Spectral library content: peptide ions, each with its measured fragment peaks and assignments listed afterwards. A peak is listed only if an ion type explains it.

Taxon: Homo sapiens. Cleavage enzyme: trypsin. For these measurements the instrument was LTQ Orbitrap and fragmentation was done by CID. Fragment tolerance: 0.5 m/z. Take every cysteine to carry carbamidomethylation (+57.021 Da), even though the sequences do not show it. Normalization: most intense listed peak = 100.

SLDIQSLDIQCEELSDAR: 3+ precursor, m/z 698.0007
(668.30, 100) "y11^2";
(768.40, 42) "y13^2";
(757.41, 37) "b7";
(822.99, 26) "b14^2";
(872.39, 25) "b8";
(832.40, 21) "y14^2";
(448.20, 19) "y4";
(610.83, 17) "y10^2";
(866.35, 16) "b15^2";
(557.33, 16) "b5";
(739.34, 16) "b7-H2O";
(554.37, 15) "y9^2";
(979.46, 12) "y8";
(985.53, 12) "b9";
(490.21, 11) "y8^2";
(561.43, 10) "y5";
(659.30, 10) "y11-H2O^2";
(724.89, 8) "y12^2";
(819.49, 7) "y7";
(361.23, 7) "y3";
(644.39, 7) "b6";
(672.44, 7) "y6-H2O";
(246.12, 7) "y2";
(959.47, 7) "b17^2";
(946.40, 6) "y16^2";
(539.34, 6) "b5-H2O"
Assignment confidence: 99%

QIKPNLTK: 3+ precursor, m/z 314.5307
(272.27, 100) "y7^3";
(186.09, 72) "b3^2";
(361.28, 47) "y3";
(248.21, 38) "y2";
(407.38, 14) "y7^2";
(147.02, 12) "y1"
Assignment confidence: 90%